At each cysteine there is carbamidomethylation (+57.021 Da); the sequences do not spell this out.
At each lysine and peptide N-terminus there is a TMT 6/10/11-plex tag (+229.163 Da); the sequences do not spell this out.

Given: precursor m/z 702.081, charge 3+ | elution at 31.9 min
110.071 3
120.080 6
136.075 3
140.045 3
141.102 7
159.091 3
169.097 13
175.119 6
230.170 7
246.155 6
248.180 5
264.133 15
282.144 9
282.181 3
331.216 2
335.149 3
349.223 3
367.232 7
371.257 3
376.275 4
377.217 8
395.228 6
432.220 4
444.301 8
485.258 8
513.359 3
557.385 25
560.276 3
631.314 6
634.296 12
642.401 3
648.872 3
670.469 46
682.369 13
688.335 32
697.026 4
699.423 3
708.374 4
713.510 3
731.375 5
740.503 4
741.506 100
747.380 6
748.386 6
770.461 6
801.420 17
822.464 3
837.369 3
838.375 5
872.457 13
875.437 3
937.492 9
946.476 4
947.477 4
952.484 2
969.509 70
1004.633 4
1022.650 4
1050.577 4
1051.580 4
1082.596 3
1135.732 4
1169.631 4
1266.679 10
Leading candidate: TLLLAPPSLPALGAQGEAR
Certainty: 99%
Modifications: only the fixed ones
Chemical formula: C92[13C]4H163N24[15N]O27
Calculated mass: 2103.2255 Da
Share of listed intensity explained: 76%
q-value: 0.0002
Protein: Uncharacterized protein (CTHT_0063190, G0SEB8)
Protein positions: 35-53
Observed mass: 2103.221 Da
Order taken from the database: G16-E17
Fragment matches: y1 175.119 | y2 246.155 | y4 432.220 | y5 560.276 | y6 631.314 | y7 688.335 | y8 801.420 | y9 872.457 | y10 969.509 | y10²⁺ 485.258 | y11 1082.596 | y12 1169.631 | y13 1266.679 | y14²⁺ 682.369 | b1 331.216 | b2 444.301 | b3 557.385 | b4 670.469 | b5 741.506 | b8 1022.650 | b9 1135.732 | y10-NH3 952.484 | y17-NH3²⁺ 822.464 | b8-H2O 1004.633 | a5 713.510 | internal-AP-CO 141.102 | internal-AP 169.097 | internal-PPS-H2O 264.133 | internal-PPS 282.144 | internal-LAP 282.181 | internal-PPSL 395.228 | whole tag 230.170

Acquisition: The biological material was derived from Thermochaetoides thermophila. Sample details: strain: CGMCC 3.17990; material: mycelium; medium: CCM medium; time: 3 days growth; temperature: 30, 50 and 55 °C mixed in one TMT set; fraction: 9. enzyme=trypsin. Acquisition details: instrument Q Exactive Plus, fragmentation HCD.